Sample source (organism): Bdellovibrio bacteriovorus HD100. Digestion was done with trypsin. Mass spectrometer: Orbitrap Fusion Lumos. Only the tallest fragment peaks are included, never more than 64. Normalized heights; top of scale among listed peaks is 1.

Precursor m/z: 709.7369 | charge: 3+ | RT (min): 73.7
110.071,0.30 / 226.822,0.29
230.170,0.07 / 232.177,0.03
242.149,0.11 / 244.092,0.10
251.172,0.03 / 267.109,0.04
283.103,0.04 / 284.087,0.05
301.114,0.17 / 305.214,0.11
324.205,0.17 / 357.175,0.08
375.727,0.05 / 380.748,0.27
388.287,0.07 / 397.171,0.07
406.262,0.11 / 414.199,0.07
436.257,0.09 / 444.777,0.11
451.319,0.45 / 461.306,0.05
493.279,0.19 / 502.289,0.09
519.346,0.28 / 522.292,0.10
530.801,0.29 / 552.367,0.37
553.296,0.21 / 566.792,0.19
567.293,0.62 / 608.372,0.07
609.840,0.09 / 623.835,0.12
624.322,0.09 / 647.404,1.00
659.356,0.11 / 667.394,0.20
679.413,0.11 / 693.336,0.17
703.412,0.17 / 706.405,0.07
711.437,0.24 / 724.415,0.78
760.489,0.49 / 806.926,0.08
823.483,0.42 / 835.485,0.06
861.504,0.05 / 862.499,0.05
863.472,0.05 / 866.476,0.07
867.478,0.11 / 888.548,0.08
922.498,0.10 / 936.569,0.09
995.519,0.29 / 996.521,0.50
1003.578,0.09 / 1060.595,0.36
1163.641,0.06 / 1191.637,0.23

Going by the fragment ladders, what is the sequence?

At charge 3+, a precursor m/z of 709.7369 gives a neutral mass of 2126.189 Da.

y ions in order from the C-terminus, measured from water plus a proton (19.018):
y1 451.319: +432.301 = K(+304.21)
y2 552.367: +101.048 = T
y3 667.394: +115.027 = D
y4 724.415: +57.021 = G
y5 823.483: +99.068 = V
y6 936.569: +113.086 = L/I
Step from the last y ion to MH+: 1190.63 = residues not identified by this step

The b series goes from the N-terminus, and its starting value is a proton (1.007):
b1 406.262: +405.255 = T with the terminal +304.21
b2 519.346: +113.084 = L/I
b3 647.404: +128.058 = Q
b4 760.489: +113.085 = L/I
b5 888.548: +128.059 = Q
b6 1003.578: +115.030 = D
b7 1060.595: +57.017 = G
b8 1191.637: +131.042 = M

The peptide assignment is [TMTpro]-TLQLQDGMIVGDTK[TMTpro], for which the calculated mass is 2126.190 Da. Note that the steps do not separate L from I.

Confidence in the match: secure
Fragment annotation: 451.319 = y1, 552.367 = y2, 667.394 = y3, 724.415 = y4, 823.483 = y5, 936.569 = y6, 406.262 = b1, 519.346 = b2, 647.404 = b3, 760.489 = b4, 888.548 = b5, 1003.578 = b6, 1060.595 = b7, 1191.637 = b8, 706.405 = y4-18, 1163.641 = a8, 242.149 = int LQ, 244.092 = int QD, 301.114 = int QDG, 357.175 = int LQD, 414.199 = int LQDG, 305.214 = cleaved tag